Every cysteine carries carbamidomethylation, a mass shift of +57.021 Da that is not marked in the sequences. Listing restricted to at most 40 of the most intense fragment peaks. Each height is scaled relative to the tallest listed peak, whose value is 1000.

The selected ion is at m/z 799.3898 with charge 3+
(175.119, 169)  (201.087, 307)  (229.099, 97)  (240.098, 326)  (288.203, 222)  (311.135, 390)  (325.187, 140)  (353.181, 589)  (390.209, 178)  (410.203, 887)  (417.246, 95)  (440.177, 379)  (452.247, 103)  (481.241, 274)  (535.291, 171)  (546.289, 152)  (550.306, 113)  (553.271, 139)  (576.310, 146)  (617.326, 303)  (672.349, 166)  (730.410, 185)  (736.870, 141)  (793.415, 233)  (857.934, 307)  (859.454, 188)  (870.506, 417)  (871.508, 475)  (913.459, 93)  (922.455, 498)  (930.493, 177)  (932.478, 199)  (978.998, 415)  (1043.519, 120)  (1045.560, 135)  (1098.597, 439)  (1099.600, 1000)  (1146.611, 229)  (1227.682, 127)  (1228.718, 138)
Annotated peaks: y1 +R at 175.119 | y3 +LE at 417.246 | y4 +E at 546.289 | y5 +A at 617.326 | y6 +L at 730.410 | y7 +E at 859.454 | y8 +A at 930.493 | y11^2 +RQE at 672.349 | y12^2 +E at 736.870 | y13^2 +L at 793.415 | y14^2 +E at 857.934 | y15^2 +E at 922.455 | y16^2 +L at 978.998 | y17^2 +E at 1043.519 | b2 +[Gln->pyro-Glu]-QQ at 240.098 | b3 +A at 311.135 | b4 +E at 440.177 | y8-NH3 at 913.459 | internal-AE at 201.087
Assignment: [Gln->pyro-Glu]-QQAELEELERQEAELAELER
Posterior probability: 99%
Modified residues: cyclisation to pyroglutamate on the N-terminus | Molecular formula: C100H162N28O40 | Precursor mass error: -1.1 ppm | Intensity explained: 43% | Protein match: Uncharacterized protein (PSYICH_LOCUS8518, A0A9P0GG61) | Organism: Psylliodes chrysocephalus | Measured neutral mass: 2395.148 Da | Residues the ladder does not order: Q1-Q2, R10-E12, L18-E19

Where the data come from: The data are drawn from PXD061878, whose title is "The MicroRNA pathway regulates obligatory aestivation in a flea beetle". Species sampled: Psylliodes chrysocephalus. Conditions of this sample: material: whole body, adult females (pool of 4). Peptides were generated by digestion with trypsin. The fragmentation method was HCD, and the measurements were made on Q Exactive.